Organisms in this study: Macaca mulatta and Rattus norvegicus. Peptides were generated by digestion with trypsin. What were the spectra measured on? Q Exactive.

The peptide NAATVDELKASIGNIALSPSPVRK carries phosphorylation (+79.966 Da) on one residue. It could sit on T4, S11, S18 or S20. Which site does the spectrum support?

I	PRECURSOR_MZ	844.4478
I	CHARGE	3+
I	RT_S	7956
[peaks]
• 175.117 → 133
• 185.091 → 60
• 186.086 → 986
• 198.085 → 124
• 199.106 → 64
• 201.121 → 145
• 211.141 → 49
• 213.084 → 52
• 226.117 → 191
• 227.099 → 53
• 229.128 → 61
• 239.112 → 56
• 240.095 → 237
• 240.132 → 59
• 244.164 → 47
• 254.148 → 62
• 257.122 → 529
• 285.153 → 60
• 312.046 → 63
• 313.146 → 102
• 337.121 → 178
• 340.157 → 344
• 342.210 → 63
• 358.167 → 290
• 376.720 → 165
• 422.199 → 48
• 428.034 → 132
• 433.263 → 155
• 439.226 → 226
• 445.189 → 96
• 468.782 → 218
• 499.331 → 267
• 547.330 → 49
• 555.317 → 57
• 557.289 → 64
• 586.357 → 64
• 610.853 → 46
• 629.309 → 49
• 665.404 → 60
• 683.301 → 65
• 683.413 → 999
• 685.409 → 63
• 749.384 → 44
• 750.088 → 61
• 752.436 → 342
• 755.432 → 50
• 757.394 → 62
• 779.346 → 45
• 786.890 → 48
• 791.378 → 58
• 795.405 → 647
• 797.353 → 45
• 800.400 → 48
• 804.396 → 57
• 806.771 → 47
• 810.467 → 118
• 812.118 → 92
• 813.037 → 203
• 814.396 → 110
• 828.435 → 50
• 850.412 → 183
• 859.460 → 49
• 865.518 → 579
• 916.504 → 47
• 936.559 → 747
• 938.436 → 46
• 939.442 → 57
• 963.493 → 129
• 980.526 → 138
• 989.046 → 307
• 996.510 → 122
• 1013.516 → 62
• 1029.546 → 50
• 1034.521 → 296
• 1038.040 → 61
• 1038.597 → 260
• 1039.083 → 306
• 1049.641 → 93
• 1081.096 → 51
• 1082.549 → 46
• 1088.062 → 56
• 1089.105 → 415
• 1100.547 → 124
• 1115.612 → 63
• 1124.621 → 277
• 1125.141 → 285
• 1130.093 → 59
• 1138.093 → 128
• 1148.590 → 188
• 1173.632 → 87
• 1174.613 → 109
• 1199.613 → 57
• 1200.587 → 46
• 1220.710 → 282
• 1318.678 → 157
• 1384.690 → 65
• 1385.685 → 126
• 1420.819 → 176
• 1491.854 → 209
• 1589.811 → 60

Checked against y6^2 at 342.210, y5 at 586.357 and y6 at 683.413: S18 fits, no fit for S20. Compatible with y7 at 850.412, y9 at 1034.521 and y12 at 1318.678: S18. Not compatible: S11. The fragment evidence, b4 at 358.167, y15^2 at 795.405 and y9 at 1034.521, agrees with S18 but not with T4. The modified residue is S18: NAATVDELKASIGNIALS[Phospho]PSPVRK.

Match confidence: 0.99
Assigned peaks: 683.413 is y6 | 186.086 is b2 | 936.559 is y9-98 | 795.405 is y15^2 | 865.518 is y8-98 | 257.122 is b3 | 1089.105 is y21-98^2 | 340.157 is b4-18 | 752.436 is y7-98 | 989.046 is y19-98^2 | 1034.521 is y9 | 358.167 is b4 | 1220.710 is y12-98 | 1124.621 is y22-98^2 | 499.331 is y4 | 1038.597 is y20-98^2 | 240.095 is b3-17 | 439.226 is b5-18 | 468.782 is y9-98^2 | 1491.854 is y15-98 | 850.412 is y7 | 1420.819 is y14-98 | 376.720 is y7-98^2 | 1318.678 is y12 | 433.263 is y8-98^2 | 201.121 is internal TV | 980.526 is y18^2 | 963.493 is y8 | 1138.093 is y21^2 | 1100.547 is b11 | 810.467 is y16-98^2 | 814.396 is b8 | 445.189 is internal TVDE | 1049.641 is y10-98 | 683.301 is b7-18 | 1384.690 is b14 | 586.357 is y5 | 342.210 is y6^2 | 1013.516 is b10 | 1038.040 is y19^2 | 229.128 is a3 | 1589.811 is y15 | 665.404 is y6-18 | 285.153 is internal IGN | 185.091 is internal PS | 239.112 is b3-18 | 859.460 is y16^2 | 1082.549 is b11-18 | 610.853 is y12-98^2 | 797.353 is b8-17 | 749.384 is b15^2